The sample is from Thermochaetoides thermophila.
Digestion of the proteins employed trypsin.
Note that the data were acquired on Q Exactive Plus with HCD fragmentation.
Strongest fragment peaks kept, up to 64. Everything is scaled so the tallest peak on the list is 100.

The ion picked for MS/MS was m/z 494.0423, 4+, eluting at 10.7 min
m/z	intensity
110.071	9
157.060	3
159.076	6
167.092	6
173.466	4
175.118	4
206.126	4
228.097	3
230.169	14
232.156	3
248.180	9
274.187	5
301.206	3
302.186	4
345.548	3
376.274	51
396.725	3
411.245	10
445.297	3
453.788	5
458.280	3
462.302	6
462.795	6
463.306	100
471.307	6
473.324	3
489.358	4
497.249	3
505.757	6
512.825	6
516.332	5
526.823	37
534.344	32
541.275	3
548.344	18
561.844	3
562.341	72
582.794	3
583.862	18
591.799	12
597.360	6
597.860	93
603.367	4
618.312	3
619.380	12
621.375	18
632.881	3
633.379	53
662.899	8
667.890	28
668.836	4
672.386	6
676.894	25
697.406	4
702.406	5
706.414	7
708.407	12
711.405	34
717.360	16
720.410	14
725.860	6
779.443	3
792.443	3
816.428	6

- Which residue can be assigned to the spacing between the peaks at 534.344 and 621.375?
  The match is serine (S): gap 87.031, residue mass 87.032.

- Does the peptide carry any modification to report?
  Yes, report a TMT 6/10/11-plex tag on the N-terminus and a TMT 6/10/11-plex tag on K16.

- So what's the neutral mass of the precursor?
  Take the m/z, subtract 1.00728, multiply what remains by 4, and you get 1972.140 Da.

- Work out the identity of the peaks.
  {"y1 +K(tmt)": 376.274, "y2 +S": 463.306, "y2^2": 232.156, "y3 +A": 534.344, "y4 +S": 621.375, "y5 +S": 708.407, "y6 +A": 779.443, "b1 +(tmt)-A": 301.206, "b7^2": 462.795, "b8^2 +Q": 526.823, "b9^2 +A": 562.341, "b10^2 +A": 597.860, "b11^2 +A": 633.379, "b12^2 +S": 676.894, "b13^2 +S": 720.410, "y2-H2O": 445.297, "y3-H2O": 516.332, "y4-H2O": 603.367, "y4-H2O^2": 302.186, "b7-H2O^2": 453.788, "b12-H2O^2": 667.890, "b13-H2O^2": 711.405, "internal AS": 159.076, "cleaved tag": 230.169}

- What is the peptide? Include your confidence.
  (tmt)-AVVRPATQAAASSASK(tmt)
Reliability: secure
Runners-up: nothing close

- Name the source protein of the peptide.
  NADH-ubiquinone oxidoreductase-like protein (CTHT_0029890, G0S8H4, Chaetomium thermophilum), residues 9 to 24.

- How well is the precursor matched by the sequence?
  Using the theoretical m/z of 494.0441, one obtains an error of -3.6 ppm.

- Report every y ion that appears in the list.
  y1, y2, y3, y4, y5 and y6.

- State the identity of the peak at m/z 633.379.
  The annotation at m/z 633.379 is b11^2, which stands for the first 11 residues (AVVRPATQAAA), charge 2+.